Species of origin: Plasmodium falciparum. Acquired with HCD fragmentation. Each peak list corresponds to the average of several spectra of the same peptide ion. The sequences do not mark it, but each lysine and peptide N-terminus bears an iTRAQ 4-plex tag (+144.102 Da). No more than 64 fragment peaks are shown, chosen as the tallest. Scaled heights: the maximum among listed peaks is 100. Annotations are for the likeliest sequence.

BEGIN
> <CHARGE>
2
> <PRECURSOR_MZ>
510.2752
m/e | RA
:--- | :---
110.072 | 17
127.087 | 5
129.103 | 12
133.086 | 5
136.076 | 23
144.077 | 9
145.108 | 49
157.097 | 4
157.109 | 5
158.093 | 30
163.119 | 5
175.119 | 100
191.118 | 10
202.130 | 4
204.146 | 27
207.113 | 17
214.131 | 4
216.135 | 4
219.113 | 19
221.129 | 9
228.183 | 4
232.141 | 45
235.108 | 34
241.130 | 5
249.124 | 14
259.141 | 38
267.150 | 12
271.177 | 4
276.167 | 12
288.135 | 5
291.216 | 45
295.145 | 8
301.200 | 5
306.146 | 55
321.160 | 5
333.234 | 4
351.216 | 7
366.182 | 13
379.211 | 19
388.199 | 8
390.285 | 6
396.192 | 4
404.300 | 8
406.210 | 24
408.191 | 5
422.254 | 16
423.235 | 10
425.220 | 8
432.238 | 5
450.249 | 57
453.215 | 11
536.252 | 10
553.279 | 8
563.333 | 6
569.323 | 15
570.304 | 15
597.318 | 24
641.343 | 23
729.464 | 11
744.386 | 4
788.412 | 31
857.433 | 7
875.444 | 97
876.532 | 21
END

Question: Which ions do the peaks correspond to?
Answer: 175.119 -> y1+; 276.167 -> y2+; 423.235 -> y3+; 570.304 -> y4+; 641.343 -> y5+; 788.412 -> y6+; 232.141 -> b1+; 379.211 -> b2+; 450.249 -> b3+; 597.318 -> b4+; 744.386 -> b5+; 157.109 -> y1-H2O+; 158.093 -> y1-NH3+; 259.141 -> y2-NH3+; 406.210 -> y3-NH3+; 553.279 -> y4-NH3+; 432.238 -> b3-H2O+; 204.146 -> a1+; 351.216 -> a2+; 422.254 -> a3+; 569.323 -> a4+; 191.118 -> int FA-CO; 219.113 -> int FA; 221.129 -> int FT-CO; 249.124 -> int FT; 267.150 -> int FF-CO; 295.145 -> int FF; 366.182 -> int FAF; 396.192 -> int FFT; 145.108 -> intact tag

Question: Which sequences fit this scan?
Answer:
1. SFAFFTR: very high

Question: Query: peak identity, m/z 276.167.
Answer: That peak, m/z 276.167, is y2+: the last 2 residues (TR), charge 1+.

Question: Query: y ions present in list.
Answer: y1, y2, y3, y4, y5 and y6.

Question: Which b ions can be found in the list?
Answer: b1, b2, b3, b4 and b5.